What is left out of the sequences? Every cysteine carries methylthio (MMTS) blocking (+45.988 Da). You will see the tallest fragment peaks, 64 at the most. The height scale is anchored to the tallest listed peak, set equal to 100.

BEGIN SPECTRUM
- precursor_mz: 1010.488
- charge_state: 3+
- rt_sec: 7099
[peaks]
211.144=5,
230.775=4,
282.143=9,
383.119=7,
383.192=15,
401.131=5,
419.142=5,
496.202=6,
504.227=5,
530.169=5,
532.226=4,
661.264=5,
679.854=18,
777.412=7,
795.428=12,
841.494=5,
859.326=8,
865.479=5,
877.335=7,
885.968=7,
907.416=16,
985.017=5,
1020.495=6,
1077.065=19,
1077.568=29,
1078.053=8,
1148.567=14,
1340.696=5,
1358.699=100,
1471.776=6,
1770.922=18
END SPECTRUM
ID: ESDSLESEPSPTPTTIPIQINMEEEKK [strong, 90%]
Modifications: none
Monoisotopic mass: 3028.4434 Da
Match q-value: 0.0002
Protein: Oligopeptide transporter 1 (OPT1, P40897)
Location: 7-33
Measured neutral mass: 3028.442 Da
Stretches of unproven order: E1-S4, S7-E8, P9-S10, P11-T12, P13-T15, P17-I18, N21-K27
Fragment annotation:
211.14,internal IP
282.14,internal PSP
383.19,internal PSPT
401.13,b4-H2O
419.14,b4
504.23,a5
532.23,b5
661.26,b6
679.85,y11^2
859.33,b8-H2O
877.34,b8
885.97,y15^2
907.42,y7
985.02,y17^2
1020.50,y8
1077.07,y19^2
1077.57,y19^2 iso1
1148.57,y9
1340.70,y11-H2O
1358.70,y11
1471.78,y12
1770.92,y15

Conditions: Biological source: Saccharomyces cerevisiae. The sample: material: whole cell lysate, affinity pulldown eluate; medium: YPD; time: mid-exponential phase. The peptides come from proteins digested with trypsin. Data acquired on Q Exactive.